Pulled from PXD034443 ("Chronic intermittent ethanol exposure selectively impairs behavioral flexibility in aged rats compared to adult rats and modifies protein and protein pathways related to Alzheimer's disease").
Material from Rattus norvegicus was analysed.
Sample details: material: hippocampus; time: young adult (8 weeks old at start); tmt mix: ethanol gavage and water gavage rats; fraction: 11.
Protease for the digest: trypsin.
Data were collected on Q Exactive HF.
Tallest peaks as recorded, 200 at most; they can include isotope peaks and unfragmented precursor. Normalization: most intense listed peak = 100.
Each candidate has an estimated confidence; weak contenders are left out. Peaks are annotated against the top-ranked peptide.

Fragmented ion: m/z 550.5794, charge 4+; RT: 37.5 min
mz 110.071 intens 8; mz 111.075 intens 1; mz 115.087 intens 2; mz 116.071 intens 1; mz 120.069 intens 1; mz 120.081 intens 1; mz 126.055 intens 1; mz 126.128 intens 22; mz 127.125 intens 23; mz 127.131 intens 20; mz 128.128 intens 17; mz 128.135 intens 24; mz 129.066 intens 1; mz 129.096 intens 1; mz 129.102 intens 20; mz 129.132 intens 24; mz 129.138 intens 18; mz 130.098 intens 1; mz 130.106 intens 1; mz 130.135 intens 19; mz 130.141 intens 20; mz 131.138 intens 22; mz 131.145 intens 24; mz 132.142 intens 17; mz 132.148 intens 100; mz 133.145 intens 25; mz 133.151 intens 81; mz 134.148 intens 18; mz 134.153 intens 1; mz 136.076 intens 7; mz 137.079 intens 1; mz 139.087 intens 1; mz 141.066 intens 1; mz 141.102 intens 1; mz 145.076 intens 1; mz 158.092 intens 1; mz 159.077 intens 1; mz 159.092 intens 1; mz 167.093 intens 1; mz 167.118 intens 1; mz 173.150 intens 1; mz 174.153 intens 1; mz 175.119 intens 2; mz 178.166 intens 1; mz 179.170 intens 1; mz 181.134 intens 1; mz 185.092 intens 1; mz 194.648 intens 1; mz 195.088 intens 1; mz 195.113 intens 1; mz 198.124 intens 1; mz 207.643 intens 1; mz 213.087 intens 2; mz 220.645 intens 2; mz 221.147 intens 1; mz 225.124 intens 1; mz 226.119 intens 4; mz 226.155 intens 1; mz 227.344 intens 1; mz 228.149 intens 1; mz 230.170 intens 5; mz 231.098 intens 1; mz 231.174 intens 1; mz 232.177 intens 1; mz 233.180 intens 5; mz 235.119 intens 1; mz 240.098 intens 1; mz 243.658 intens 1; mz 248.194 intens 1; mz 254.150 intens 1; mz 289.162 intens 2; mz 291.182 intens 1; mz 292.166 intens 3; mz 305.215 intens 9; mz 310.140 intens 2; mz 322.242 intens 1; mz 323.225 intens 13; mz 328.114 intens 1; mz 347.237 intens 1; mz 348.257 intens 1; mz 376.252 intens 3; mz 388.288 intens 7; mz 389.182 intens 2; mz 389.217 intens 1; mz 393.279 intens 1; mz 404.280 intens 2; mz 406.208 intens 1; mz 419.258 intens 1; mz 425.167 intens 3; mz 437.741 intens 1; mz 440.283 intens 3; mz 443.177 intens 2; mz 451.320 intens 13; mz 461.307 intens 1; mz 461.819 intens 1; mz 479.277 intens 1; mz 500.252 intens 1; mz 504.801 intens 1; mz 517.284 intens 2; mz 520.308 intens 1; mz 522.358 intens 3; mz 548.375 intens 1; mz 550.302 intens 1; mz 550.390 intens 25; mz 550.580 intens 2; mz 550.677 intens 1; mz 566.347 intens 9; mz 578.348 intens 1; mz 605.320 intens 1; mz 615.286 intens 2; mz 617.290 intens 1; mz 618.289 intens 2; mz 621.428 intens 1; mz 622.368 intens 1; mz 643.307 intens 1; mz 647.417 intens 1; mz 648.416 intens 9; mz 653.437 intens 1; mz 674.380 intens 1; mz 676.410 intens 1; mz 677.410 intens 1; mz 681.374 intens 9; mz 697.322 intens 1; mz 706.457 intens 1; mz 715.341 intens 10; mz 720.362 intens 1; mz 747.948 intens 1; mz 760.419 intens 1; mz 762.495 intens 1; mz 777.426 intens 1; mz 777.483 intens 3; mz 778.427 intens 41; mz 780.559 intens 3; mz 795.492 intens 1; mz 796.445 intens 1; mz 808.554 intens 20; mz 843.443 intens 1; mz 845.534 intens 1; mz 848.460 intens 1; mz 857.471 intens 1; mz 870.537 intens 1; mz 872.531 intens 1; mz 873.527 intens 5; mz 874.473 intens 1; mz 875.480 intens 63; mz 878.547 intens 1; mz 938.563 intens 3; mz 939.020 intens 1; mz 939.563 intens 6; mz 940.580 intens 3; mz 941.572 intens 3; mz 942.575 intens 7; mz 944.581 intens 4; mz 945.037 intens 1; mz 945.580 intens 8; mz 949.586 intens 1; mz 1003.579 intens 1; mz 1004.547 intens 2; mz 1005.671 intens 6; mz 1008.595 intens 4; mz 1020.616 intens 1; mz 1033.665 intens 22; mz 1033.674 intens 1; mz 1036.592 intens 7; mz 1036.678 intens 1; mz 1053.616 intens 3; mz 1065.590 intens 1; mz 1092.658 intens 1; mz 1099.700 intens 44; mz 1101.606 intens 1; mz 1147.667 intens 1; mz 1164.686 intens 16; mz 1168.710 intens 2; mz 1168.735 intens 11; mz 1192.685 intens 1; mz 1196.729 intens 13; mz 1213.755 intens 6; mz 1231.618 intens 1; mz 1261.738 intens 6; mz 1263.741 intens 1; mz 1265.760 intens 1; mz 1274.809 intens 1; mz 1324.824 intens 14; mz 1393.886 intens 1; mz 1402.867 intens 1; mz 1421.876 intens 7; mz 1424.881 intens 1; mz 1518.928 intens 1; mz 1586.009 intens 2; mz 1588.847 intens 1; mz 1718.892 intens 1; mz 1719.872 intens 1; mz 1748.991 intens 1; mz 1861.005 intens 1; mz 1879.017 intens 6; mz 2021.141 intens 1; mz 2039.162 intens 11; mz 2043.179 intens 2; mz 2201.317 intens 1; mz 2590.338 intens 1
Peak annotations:
y1 +K(tmtpro): 451.320
y2 +D: 566.347
y3 +D: 681.374
y4 +P: 778.427
y5 +P: 875.480
b6: 1324.824
b7 +P: 1421.876
b8 +P: 1518.928
b10 +DD: 1748.991
y4-H2O: 760.419
y5-H2O: 857.471
a7: 1393.886
p++++: 550.580
PPD internal: 310.140
PDD internal: 328.114
PQY internal: 389.182
PPDD internal: 425.167
imm Y: 136.076
tag ion: 305.215
tag reporter: 126.128
tag reporter: 127.125
tag reporter: 127.131
tag reporter: 128.128
tag reporter: 128.135
tag reporter: 129.132
tag reporter: 129.138
tag reporter: 130.135
tag reporter: 130.141
tag reporter: 131.138
tag reporter: 131.145
tag reporter: 132.142
tag reporter: 132.148
tag reporter: 133.145
tag reporter: 133.151
tag reporter: 134.148
tag reporter: 134.153
imm Y isotope: 137.079
First choice: AK(tmtpro)PQYK(tmtpro)PPDDK(tmtpro) (0.99)
Precursor mass error: +0.2 ppm
Bond coverage: 5 of 10
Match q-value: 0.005
Source protein: Microtubule-associated protein 6 (Map6, Q63560)
Protein's organism: Rattus norvegicus